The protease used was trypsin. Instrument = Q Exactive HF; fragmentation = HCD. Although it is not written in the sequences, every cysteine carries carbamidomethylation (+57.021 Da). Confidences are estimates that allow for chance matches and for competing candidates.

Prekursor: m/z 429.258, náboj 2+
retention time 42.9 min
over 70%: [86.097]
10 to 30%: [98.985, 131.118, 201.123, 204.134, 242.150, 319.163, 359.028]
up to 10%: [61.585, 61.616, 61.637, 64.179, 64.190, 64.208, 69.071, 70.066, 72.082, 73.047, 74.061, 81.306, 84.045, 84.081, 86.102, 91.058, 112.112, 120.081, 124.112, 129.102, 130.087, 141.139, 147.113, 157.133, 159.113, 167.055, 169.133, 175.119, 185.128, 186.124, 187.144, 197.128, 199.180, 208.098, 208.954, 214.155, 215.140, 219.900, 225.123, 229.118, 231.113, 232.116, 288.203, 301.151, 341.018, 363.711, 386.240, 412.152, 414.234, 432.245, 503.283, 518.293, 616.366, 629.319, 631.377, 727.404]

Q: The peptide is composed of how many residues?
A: Its length is 8 residues.

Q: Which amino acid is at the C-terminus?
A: K, lysine.

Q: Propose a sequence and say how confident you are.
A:
1) IQLAIDGK (very strong, 99%)

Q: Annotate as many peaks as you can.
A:
Q-17 immonium: 84.045
K-17 immonium: 84.081
L/I immonium: 86.097
y_1-18: 129.102
y_1-17: 130.087
y_1: 147.113
int LA-28: 157.133
int LA: 185.128
y_2-18: 186.124
int ID-28: 201.123
y_2: 204.134
a_2: 214.155
b_2-17: 225.123
int ID: 229.118
b_2: 242.150
y_3-18: 301.151
y_3: 319.163
y_7-18^2: 363.711
y_4-18: 414.234
y_4: 432.245
y_5: 503.283
y_6: 616.366
y_7-17: 727.404